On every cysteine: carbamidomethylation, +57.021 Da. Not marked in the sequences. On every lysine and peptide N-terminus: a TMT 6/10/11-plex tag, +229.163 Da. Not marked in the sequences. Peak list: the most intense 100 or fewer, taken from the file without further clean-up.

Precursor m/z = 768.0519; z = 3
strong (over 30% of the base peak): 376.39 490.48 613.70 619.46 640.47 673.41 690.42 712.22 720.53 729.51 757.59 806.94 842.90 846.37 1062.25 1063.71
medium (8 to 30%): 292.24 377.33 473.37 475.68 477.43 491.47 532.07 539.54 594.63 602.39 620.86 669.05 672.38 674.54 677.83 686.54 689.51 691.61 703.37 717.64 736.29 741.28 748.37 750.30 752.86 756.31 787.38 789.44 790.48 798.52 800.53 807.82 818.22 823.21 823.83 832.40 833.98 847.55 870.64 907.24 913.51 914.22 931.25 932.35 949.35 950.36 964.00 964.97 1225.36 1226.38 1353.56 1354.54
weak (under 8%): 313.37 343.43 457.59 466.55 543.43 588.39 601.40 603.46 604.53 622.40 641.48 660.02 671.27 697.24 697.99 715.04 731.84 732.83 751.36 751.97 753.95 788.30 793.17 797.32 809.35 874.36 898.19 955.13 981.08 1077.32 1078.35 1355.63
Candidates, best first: {"LSLEDSGMYQCVAENK": 0.99}
PTMs: only the fixed ones
Calculated mass: 2301.1387 Da
Explained intensity: 47%
Bond coverage: 13 of 15
Species: Homo sapiens
Fragment ions: b13²⁺ at 842.90; y4 at 690.42; b11²⁺ at 757.59; y2 at 490.48; y3 at 619.46; y1 at 376.39; b9²⁺ at 613.70; b12²⁺ at 806.94; y4+i at 691.61; y9²⁺ at 686.54; b4 or y4-H2O at 672.38; b14²⁺ at 907.24; y8²⁺ at 620.86; b15²⁺ at 964.00; y5 at 789.44; y6 at 949.35; y3-NH3 at 602.39; b10 at 1353.56; y2+i at 491.47; y2-NH3 at 473.37; b10+i at 1354.54; b8²⁺ at 532.07; y6+i at 950.36; b7-H2O at 913.51; b5 at 787.38; y5+i at 790.48; y7²⁺ at 539.54; y1+i at 377.33; b11-H2O²⁺ at 748.37; b6 at 874.36; y3-H2O at 601.40; b1 at 343.43; y10²⁺ at 715.04; b9-H2O²⁺ at 604.53; b15-H2O²⁺ at 955.13; b3 at 543.43; y3-NH3+i at 603.46; b5+i at 788.30

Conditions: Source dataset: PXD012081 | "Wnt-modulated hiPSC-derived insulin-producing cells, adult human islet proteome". organism=Homo sapiens. The study tests whether modulating Wnt signalling (WNT3A, WNT4, WNT5A, WNT5B, WNT5A plus WNT5B, or the tankyrase inhibitor G007-LK) helps hiPSC-derived stage 7 insulin-producing cells mature toward adult human islets. Cells from three hiPSC lines at stages S6, S7 day 7, S7 day 14 and Wnt-modulated S7 cells, together with pooled adult human islets, were compared by TMT 11-plex global proteomics. Each LC-MS run is one basic-pH fraction of a multiplexed pool, so each run holds all conditions. The protease here was trypsin. The instrument in this experiment was Orbitrap Fusion; ions were fragmented by CID. Fragment m/z values are accurate only to about 0.5.